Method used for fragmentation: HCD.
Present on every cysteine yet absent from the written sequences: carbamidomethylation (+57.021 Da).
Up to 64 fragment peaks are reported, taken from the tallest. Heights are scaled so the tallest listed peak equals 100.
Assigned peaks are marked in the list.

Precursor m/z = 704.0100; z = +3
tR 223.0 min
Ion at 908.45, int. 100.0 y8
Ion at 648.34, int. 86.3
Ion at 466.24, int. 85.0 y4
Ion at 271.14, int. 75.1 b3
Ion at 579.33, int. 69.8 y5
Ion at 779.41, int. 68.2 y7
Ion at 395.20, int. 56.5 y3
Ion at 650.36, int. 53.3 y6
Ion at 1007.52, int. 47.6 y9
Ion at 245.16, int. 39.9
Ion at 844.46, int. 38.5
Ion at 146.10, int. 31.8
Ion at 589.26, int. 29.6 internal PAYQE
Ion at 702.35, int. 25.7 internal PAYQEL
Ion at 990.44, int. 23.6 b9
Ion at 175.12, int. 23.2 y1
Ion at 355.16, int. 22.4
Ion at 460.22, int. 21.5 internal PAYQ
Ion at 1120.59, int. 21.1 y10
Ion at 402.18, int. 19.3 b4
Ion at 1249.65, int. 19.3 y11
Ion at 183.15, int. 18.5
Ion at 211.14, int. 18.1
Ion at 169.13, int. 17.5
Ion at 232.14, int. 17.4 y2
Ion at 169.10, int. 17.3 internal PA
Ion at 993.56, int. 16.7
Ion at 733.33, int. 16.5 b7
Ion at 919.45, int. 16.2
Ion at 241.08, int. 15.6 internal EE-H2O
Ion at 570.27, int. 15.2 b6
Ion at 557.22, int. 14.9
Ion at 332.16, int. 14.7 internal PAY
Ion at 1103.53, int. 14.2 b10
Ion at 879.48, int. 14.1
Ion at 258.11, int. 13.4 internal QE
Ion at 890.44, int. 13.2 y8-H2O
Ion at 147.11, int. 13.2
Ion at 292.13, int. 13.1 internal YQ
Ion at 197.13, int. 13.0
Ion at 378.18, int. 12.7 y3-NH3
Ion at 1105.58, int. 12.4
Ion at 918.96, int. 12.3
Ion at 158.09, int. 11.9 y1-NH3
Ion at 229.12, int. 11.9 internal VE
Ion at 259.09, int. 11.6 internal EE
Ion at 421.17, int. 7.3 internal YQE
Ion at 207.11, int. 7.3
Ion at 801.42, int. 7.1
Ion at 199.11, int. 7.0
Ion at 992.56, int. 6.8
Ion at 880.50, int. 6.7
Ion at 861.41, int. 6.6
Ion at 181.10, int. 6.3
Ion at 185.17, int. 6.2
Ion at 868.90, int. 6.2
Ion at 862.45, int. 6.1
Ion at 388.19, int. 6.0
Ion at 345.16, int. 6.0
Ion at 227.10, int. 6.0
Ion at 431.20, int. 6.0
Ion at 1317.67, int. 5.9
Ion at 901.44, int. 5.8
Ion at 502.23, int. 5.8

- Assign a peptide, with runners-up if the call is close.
  AAQMPAYQELVEEAIAYGR
Match confidence: 0.90

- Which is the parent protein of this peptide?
  Transaldolase (TALDO1, P37837), residues 52 to 70.